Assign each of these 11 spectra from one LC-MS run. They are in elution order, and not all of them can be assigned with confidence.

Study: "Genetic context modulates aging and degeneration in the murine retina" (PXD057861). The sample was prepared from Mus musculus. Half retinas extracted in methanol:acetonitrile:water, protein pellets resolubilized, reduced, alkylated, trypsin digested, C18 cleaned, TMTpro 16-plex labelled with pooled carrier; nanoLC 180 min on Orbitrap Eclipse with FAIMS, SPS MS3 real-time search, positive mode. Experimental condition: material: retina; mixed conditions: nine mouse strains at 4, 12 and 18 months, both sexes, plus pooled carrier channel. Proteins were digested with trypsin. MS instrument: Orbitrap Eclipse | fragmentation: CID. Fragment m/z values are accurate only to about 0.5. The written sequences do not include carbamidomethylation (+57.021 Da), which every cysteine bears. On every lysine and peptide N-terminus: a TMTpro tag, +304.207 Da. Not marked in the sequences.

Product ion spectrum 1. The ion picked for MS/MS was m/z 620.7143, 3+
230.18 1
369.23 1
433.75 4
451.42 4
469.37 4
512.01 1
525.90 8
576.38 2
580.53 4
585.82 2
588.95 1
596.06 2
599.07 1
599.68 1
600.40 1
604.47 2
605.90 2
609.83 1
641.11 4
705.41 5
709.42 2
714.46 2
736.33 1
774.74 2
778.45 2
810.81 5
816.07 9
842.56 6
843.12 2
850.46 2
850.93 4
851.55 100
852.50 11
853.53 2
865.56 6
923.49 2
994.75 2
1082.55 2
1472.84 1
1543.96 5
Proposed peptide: KEALTEEK
How sure: 0.99
Runners-up: none
Modified residues: only the fixed ones
Fragment ions:
230.18 1 unassigned
369.23 1 unassigned
433.75 4 b(2)^2+
451.42 4 y(1)
469.37 4 b(3)^2+
512.01 1 unassigned
525.90 8 b(4)^2+
576.38 2 b(5)^2+
580.53 4 y(2)
585.82 2 unassigned
588.95 1 unassigned
596.06 2 unassigned
599.07 1 unassigned
599.68 1 unassigned
600.40 1 unassigned
604.47 2 unassigned
605.90 2 unassigned
609.83 1 unassigned
641.11 4 b(6)^2+
705.41 5 b(7)^2+
709.42 2 y(3)
714.46 2 unassigned
736.33 1 unassigned
774.74 2 unassigned
778.45 2 unassigned
810.81 5 y(4)
816.07 9 unassigned
842.56 6 unassigned
843.12 2 unassigned
850.46 2 unassigned
850.93 4 unassigned
851.55 100 unassigned
852.50 11 unassigned
853.53 2 unassigned
865.56 6 unassigned
923.49 2 unassigned
994.75 2 y(6)
1082.55 2 unassigned
1472.84 1 unassigned
1543.96 5 unassigned

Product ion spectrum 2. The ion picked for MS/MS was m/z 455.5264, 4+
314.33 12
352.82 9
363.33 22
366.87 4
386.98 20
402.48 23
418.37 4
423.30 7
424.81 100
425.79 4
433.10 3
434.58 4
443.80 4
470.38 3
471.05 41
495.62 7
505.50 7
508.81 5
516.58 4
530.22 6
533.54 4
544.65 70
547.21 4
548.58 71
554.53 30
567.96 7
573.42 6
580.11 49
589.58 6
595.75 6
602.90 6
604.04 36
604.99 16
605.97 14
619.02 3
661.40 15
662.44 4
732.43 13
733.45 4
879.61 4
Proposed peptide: AGDIAFHVKPR
How sure: 0.99
Runners-up: none
Modified residues: only the fixed ones
Fragment ions:
314.33 12 y(5)^3+
352.82 9 y(3)^2+
363.33 22 y(6)^3+
366.87 4 b(5)^2+
386.98 20 y(7)^3+
402.48 23 y(4)^2+
418.37 4 unassigned
423.30 7 unassigned
424.81 100 y(8)^3+
425.79 4 unassigned
433.10 3 unassigned
434.58 4 unassigned
443.80 4 unassigned
470.38 3 unassigned
471.05 41 y(5)^2+
495.62 7 unassigned
505.50 7 unassigned
508.81 5 b(7)^2+
516.58 4 unassigned
530.22 6 b(3)-H2O
533.54 4 unassigned
544.65 70 y(6)^2+
547.21 4 unassigned
548.58 71 unassigned
554.53 30 unassigned
567.96 7 unassigned
573.42 6 unassigned
580.11 49 y(7)^2+
589.58 6 unassigned
595.75 6 unassigned
602.90 6 unassigned
604.04 36 unassigned
604.99 16 unassigned
605.97 14 unassigned
619.02 3 unassigned
661.40 15 b(4)
662.44 4 b(4) M+1
732.43 13 b(5)
733.45 4 b(5) M+1
879.61 4 b(6)

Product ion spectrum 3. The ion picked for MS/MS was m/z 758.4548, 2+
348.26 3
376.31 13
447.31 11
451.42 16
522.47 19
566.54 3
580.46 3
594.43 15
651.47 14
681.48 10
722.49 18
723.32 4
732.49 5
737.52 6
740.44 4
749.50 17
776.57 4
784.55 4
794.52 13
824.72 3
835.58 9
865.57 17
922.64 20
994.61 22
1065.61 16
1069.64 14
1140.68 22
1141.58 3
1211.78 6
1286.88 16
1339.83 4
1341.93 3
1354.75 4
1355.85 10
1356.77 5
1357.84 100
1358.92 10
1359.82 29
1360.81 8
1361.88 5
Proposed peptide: AAFSLAEAK
How sure: 0.99
Runners-up: none
Modified residues: only the fixed ones
Fragment ions:
348.26 3 a(1)
376.31 13 b(1)
447.31 11 b(2)
451.42 16 y(1)
522.47 19 y(2)
566.54 3 a(3)
580.46 3 unassigned
594.43 15 b(3)
651.47 14 y(3)
681.48 10 b(4)
722.49 18 y(4)
723.32 4 y(4) M+1
732.49 5 unassigned
737.52 6 unassigned
740.44 4 unassigned
749.50 17 parent-H2O^2+
776.57 4 b(5)-H2O
784.55 4 unassigned
794.52 13 b(5)
824.72 3 unassigned
835.58 9 y(5)
865.57 17 b(6)
922.64 20 y(6)
994.61 22 b(7)
1065.61 16 b(8)
1069.64 14 y(7)
1140.68 22 y(8)
1141.58 3 y(8) M+1
1211.78 6 unassigned
1286.88 16 unassigned
1339.83 4 unassigned
1341.93 3 unassigned
1354.75 4 unassigned
1355.85 10 unassigned
1356.77 5 unassigned
1357.84 100 unassigned
1358.92 10 unassigned
1359.82 29 unassigned
1360.81 8 unassigned
1361.88 5 unassigned

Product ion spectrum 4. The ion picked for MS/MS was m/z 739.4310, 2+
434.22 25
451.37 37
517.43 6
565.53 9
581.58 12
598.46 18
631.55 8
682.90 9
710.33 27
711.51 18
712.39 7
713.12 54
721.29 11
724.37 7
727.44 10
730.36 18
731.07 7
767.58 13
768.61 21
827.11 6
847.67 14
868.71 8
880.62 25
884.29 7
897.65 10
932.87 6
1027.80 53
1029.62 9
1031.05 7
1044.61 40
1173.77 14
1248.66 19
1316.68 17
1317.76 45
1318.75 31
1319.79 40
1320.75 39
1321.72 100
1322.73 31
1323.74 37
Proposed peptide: EFEGLFK
How sure: 0.99
Runners-up: none
Modified residues: only the fixed ones
Fragment ions:
434.22 25 b(1)
451.37 37 y(1)
517.43 6 unassigned
565.53 9 unassigned
581.58 12 b(2)
598.46 18 y(2)
631.55 8 unassigned
682.90 9 unassigned
710.33 27 b(3)
711.51 18 unassigned
712.39 7 unassigned
713.12 54 unassigned
721.29 11 unassigned
724.37 7 unassigned
727.44 10 unassigned
730.36 18 parent-H2O^2+
731.07 7 unassigned
767.58 13 b(4)
768.61 21 y(4)
827.11 6 unassigned
847.67 14 unassigned
868.71 8 unassigned
880.62 25 b(5)
884.29 7 unassigned
897.65 10 y(5)
932.87 6 unassigned
1027.80 53 b(6)
1029.62 9 unassigned
1031.05 7 unassigned
1044.61 40 y(6)
1173.77 14 unassigned
1248.66 19 unassigned
1316.68 17 unassigned
1317.76 45 unassigned
1318.75 31 unassigned
1319.79 40 unassigned
1320.75 39 unassigned
1321.72 100 unassigned
1322.73 31 unassigned
1323.74 37 unassigned

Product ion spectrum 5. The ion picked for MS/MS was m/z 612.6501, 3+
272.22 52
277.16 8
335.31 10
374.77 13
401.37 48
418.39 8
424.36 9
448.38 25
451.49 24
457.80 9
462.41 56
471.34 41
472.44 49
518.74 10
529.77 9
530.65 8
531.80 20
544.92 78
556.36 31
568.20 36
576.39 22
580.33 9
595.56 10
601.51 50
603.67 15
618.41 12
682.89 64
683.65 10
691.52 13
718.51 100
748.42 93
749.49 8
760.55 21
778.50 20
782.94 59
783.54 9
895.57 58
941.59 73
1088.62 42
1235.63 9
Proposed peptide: LLCSYFFEAEPR
How sure: 0.99
Runners-up: none
Modified residues: only the fixed ones
Fragment ions:
272.22 52 y(2)
277.16 8 unassigned
335.31 10 unassigned
374.77 13 y(6)^2+
401.37 48 y(3)
418.39 8 b(1)
424.36 9 unassigned
448.38 25 y(7)^2+
451.49 24 unassigned
457.80 9 unassigned
462.41 56 unassigned
471.34 41 b(5)^2+
472.44 49 y(4)
518.74 10 unassigned
529.77 9 y(8)^2+
530.65 8 unassigned
531.80 20 unassigned
544.92 78 b(6)^2+
556.36 31 unassigned
568.20 36 unassigned
576.39 22 unassigned
580.33 9 unassigned
595.56 10 unassigned
601.51 50 y(5)
603.67 15 unassigned
618.41 12 b(7)^2+
682.89 64 b(8)^2+
683.65 10 unassigned
691.52 13 b(3)
718.51 100 b(9)^2+
748.42 93 y(6)
749.49 8 y(6) M+1
760.55 21 b(4)-H2O
778.50 20 b(4)
782.94 59 b(10)^2+
783.54 9 unassigned
895.57 58 y(7)
941.59 73 b(5)
1088.62 42 b(6)
1235.63 9 b(7)

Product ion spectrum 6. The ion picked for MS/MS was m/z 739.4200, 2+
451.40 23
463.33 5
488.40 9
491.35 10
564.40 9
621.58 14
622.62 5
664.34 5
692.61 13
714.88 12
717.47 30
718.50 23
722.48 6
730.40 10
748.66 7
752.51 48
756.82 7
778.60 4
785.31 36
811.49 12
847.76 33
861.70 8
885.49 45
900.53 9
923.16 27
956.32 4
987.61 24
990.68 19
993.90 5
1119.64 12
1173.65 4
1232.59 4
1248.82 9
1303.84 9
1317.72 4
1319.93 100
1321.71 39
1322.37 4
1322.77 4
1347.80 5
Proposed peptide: WSGLLEELAR
How sure: 0.90
Runners-up: none
Modified residues: only the fixed ones
Fragment ions:
451.40 23 unassigned
463.33 5 a(1)
488.40 9 y(4)
491.35 10 b(1)
564.40 9 unassigned
621.58 14 unassigned
622.62 5 unassigned
664.34 5 unassigned
692.61 13 unassigned
714.88 12 unassigned
717.47 30 unassigned
718.50 23 unassigned
722.48 6 unassigned
730.40 10 unassigned
748.66 7 b(4)
752.51 48 unassigned
756.82 7 unassigned
778.60 4 unassigned
785.31 36 unassigned
811.49 12 unassigned
847.76 33 unassigned
861.70 8 b(5)
885.49 45 unassigned
900.53 9 y(8)
923.16 27 unassigned
956.32 4 unassigned
987.61 24 y(9)
990.68 19 b(6)
993.90 5 unassigned
1119.64 12 b(7)
1173.65 4 unassigned
1232.59 4 b(8)
1248.82 9 unassigned
1303.84 9 b(9)
1317.72 4 unassigned
1319.93 100 unassigned
1321.71 39 unassigned
1322.37 4 unassigned
1322.77 4 unassigned
1347.80 5 unassigned

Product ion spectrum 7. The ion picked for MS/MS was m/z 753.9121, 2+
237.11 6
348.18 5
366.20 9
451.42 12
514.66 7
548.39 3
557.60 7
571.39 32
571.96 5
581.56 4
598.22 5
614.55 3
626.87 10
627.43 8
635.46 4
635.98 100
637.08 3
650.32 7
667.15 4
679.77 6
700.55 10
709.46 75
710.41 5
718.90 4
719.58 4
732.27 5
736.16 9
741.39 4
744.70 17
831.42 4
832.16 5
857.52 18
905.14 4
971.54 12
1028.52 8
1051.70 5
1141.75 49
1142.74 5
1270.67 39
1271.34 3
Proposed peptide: LYYLNGIEFA
How sure: 0.99
Runners-up: none
Modified residues: only the fixed ones
Fragment ions:
237.11 6 y(2)
348.18 5 y(3)-H2O
366.20 9 y(3)
451.42 12 unassigned
514.66 7 unassigned
548.39 3 unassigned
557.60 7 unassigned
571.39 32 unassigned
571.96 5 unassigned
581.56 4 b(2)
598.22 5 unassigned
614.55 3 unassigned
626.87 10 unassigned
627.43 8 unassigned
635.46 4 unassigned
635.98 100 unassigned
637.08 3 unassigned
650.32 7 y(6)
667.15 4 unassigned
679.77 6 unassigned
700.55 10 unassigned
709.46 75 unassigned
710.41 5 unassigned
718.90 4 unassigned
719.58 4 unassigned
732.27 5 unassigned
736.16 9 unassigned
741.39 4 unassigned
744.70 17 parent-H2O^2+
831.42 4 unassigned
832.16 5 unassigned
857.52 18 b(4)
905.14 4 unassigned
971.54 12 b(5)
1028.52 8 b(6)
1051.70 5 unassigned
1141.75 49 b(7)
1142.74 5 b(7) M+1
1270.67 39 b(8)
1271.34 3 unassigned

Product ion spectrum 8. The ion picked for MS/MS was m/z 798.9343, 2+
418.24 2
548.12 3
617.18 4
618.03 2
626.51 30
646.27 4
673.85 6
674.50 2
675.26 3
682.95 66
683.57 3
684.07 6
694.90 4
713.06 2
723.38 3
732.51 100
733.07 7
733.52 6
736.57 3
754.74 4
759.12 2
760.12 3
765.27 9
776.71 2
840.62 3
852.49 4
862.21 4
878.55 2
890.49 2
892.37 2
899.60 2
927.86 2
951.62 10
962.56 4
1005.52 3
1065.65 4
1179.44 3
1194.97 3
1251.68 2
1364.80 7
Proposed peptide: LTWFVNEGLVD
How sure: 0.90
Runners-up: none
Modified residues: only the fixed ones
Fragment ions:
418.24 2 b(1)
548.12 3 unassigned
617.18 4 unassigned
618.03 2 unassigned
626.51 30 unassigned
646.27 4 y(6)
673.85 6 unassigned
674.50 2 unassigned
675.26 3 unassigned
682.95 66 unassigned
683.57 3 unassigned
684.07 6 unassigned
694.90 4 unassigned
713.06 2 unassigned
723.38 3 unassigned
732.51 100 unassigned
733.07 7 unassigned
733.52 6 unassigned
736.57 3 unassigned
754.74 4 unassigned
759.12 2 unassigned
760.12 3 unassigned
765.27 9 unassigned
776.71 2 unassigned
840.62 3 unassigned
852.49 4 b(4)
862.21 4 unassigned
878.55 2 unassigned
890.49 2 unassigned
892.37 2 unassigned
899.60 2 unassigned
927.86 2 unassigned
951.62 10 b(5)
962.56 4 unassigned
1005.52 3 unassigned
1065.65 4 b(6)
1179.44 3 unassigned
1194.97 3 unassigned
1251.68 2 b(8)
1364.80 7 b(9)

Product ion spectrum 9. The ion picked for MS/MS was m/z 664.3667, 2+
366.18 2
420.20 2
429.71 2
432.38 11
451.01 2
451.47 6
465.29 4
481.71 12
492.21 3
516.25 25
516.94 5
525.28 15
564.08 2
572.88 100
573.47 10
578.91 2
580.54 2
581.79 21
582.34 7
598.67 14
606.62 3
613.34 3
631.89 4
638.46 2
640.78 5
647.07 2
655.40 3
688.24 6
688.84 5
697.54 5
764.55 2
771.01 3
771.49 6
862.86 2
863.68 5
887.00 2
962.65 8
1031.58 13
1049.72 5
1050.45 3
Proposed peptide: CIADVVSLF
How sure: 0.80
Runners-up: another sequence or form [0.20]
Fragment ions:
366.18 2 y(3)
420.20 2 unassigned
429.71 2 unassigned
432.38 11 unassigned
451.01 2 unassigned
451.47 6 unassigned
465.29 4 unassigned
481.71 12 unassigned
492.21 3 unassigned
516.25 25 unassigned
516.94 5 unassigned
525.28 15 unassigned
564.08 2 unassigned
572.88 100 unassigned
573.47 10 unassigned
578.91 2 unassigned
580.54 2 unassigned
581.79 21 unassigned
582.34 7 unassigned
598.67 14 unassigned
606.62 3 unassigned
613.34 3 unassigned
631.89 4 unassigned
638.46 2 unassigned
640.78 5 unassigned
647.07 2 unassigned
655.40 3 unassigned
688.24 6 unassigned
688.84 5 unassigned
697.54 5 unassigned
764.55 2 b(4)
771.01 3 unassigned
771.49 6 unassigned
862.86 2 unassigned
863.68 5 unassigned
887.00 2 unassigned
962.65 8 b(6)
1031.58 13 b(7)-H2O
1049.72 5 b(7)
1050.45 3 unassigned

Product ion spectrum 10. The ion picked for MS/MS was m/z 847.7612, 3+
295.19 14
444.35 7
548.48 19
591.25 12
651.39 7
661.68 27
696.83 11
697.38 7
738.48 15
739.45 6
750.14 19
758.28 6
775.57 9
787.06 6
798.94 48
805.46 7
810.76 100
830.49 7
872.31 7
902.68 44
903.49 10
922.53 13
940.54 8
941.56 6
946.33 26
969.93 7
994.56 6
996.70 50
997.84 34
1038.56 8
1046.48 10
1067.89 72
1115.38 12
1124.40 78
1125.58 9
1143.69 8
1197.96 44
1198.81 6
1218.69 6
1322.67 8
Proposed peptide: LDNYDAPDIANIAISNELFE
How sure: 0.90
Runners-up: none
Modified residues: only the fixed ones
Fragment ions:
295.19 14 y(2)
444.35 7 unassigned
548.48 19 unassigned
591.25 12 unassigned
651.39 7 y(5)
661.68 27 b(9)^2+
696.83 11 b(10)^2+
697.38 7 unassigned
738.48 15 y(6)
739.45 6 y(6) M+1
750.14 19 unassigned
758.28 6 unassigned
775.57 9 unassigned
787.06 6 unassigned
798.94 48 unassigned
805.46 7 unassigned
810.76 100 b(12)^2+ or b(4)
830.49 7 unassigned
872.31 7 unassigned
902.68 44 b(14)^2+
903.49 10 unassigned
922.53 13 y(8)
940.54 8 unassigned
941.56 6 unassigned
946.33 26 b(15)^2+
969.93 7 unassigned
994.56 6 unassigned
996.70 50 b(6)
997.84 34 b(6) M+1
1038.56 8 unassigned
1046.48 10 unassigned
1067.89 72 b(17)^2+
1115.38 12 b(18)-H2O^2+
1124.40 78 b(18)^2+
1125.58 9 unassigned
1143.69 8 unassigned
1197.96 44 b(19)^2+
1198.81 6 unassigned
1218.69 6 unassigned
1322.67 8 unassigned

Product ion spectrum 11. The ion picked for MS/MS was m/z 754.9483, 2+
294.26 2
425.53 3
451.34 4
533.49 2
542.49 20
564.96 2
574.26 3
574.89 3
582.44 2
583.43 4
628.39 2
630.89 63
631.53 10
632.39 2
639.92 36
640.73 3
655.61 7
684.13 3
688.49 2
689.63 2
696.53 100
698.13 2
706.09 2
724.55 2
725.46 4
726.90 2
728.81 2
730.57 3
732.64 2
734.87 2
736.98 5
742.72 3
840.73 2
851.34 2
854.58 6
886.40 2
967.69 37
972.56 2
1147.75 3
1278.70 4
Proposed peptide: FSTDVLPTLLV
How sure: 0.80
Runners-up: another sequence or form [0.20]
Fragment ions:
294.26 2 unassigned
425.53 3 unassigned
451.34 4 unassigned
533.49 2 unassigned
542.49 20 y(5)
564.96 2 unassigned
574.26 3 unassigned
574.89 3 unassigned
582.44 2 unassigned
583.43 4 unassigned
628.39 2 unassigned
630.89 63 unassigned
631.53 10 unassigned
632.39 2 unassigned
639.92 36 unassigned
640.73 3 unassigned
655.61 7 y(6)
684.13 3 unassigned
688.49 2 unassigned
689.63 2 unassigned
696.53 100 unassigned
698.13 2 unassigned
706.09 2 unassigned
724.55 2 unassigned
725.46 4 unassigned
726.90 2 unassigned
728.81 2 unassigned
730.57 3 unassigned
732.64 2 unassigned
734.87 2 unassigned
736.98 5 unassigned
742.72 3 unassigned
840.73 2 unassigned
851.34 2 unassigned
854.58 6 b(5)
886.40 2 unassigned
967.69 37 b(6)
972.56 2 unassigned
1147.75 3 b(8)-H2O
1278.70 4 b(9)